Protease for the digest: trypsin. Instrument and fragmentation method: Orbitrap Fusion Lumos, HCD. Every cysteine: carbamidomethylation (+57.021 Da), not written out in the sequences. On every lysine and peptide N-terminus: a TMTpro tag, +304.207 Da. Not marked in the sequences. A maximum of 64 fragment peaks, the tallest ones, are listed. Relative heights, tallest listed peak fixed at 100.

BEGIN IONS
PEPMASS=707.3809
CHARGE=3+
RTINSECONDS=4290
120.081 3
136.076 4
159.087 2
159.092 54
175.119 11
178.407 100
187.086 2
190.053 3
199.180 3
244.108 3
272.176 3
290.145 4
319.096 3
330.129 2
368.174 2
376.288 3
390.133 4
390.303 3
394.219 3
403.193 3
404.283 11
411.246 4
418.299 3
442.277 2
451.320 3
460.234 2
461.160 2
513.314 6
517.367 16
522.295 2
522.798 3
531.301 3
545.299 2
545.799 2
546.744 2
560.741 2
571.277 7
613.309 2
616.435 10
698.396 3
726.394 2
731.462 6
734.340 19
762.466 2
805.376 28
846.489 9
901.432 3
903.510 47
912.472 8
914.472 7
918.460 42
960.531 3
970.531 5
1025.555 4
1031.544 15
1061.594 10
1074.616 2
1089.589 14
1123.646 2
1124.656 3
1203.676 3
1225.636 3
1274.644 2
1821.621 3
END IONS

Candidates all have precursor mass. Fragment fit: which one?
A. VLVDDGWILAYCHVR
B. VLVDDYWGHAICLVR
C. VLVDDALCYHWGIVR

Choice A, VLVDDGWILAYCHVR.

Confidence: confident
Annotation: 175.119 is y1; 411.246 is y3; 571.277 is y4; 734.340 is y5; 805.376 is y6; 403.193 is y6²⁺; 918.460 is y7; 1031.544 is y8; 1274.644 is y10; 404.283 is b1; 517.367 is b2; 616.435 is b3; 731.462 is b4; 846.489 is b5; 903.510 is b6; 1089.589 is b7; 394.219 is y3-NH3; 901.432 is y7-NH3; 376.288 is a1; 1061.594 is a7; 244.108 is internal-GW; 330.129 is internal-VDD; 461.160 is internal-YCH; 136.076 is imm(Y); 159.092 is imm(W)